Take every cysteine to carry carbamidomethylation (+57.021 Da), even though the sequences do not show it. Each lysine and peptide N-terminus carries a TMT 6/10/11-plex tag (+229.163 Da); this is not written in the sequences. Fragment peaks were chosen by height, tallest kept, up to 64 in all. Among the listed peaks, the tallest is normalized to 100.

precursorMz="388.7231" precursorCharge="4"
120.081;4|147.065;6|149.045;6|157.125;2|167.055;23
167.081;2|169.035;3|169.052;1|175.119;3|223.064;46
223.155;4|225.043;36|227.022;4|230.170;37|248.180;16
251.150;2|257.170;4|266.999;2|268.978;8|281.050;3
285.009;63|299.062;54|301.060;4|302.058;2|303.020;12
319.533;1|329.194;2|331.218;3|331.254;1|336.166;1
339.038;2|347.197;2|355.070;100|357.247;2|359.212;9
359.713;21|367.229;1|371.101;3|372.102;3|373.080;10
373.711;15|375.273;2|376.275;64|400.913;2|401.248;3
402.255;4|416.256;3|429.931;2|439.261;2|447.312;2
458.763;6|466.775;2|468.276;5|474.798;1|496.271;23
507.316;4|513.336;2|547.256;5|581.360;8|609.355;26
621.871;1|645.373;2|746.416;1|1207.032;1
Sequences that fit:
  EHIHIGEMK (99%)
Modifications: only the fixed ones
Elemental formula: C63[13C]8H116N16[15N]2O18S
Error: -0.8 ppm
Protein match: TBC1 domain family member 1 (TBC1D1, Q86TI0)
Residues the ladder does not order: none
Matched peaks: 230.170 [whole tag]; 331.218 [a1+]; 347.197 [y4++]; 359.212 [b1+]; 373.711 [b4++]; 376.275 [y1+]; 458.763 [b6++]; 468.276 [a2+]; 496.271 [b2+]; 507.316 [y2+]; 581.360 [a3+]; 609.355 [b3+]; 746.416 [b4+]

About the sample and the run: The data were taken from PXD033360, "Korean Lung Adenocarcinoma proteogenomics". In terms of species, the sample is from Homo sapiens. Conditions of this sample: material: lung tissue; clinical group: never-smoker lung adenocarcinoma without EGFR or ALK alteration; extract: tryptic peptides, high-pH reversed-phase fraction, global proteome; fraction: 12. The proteins were cleaved with trypsin. Tandem mass spectra were obtained on Q Exactive by means of HCD fragmentation.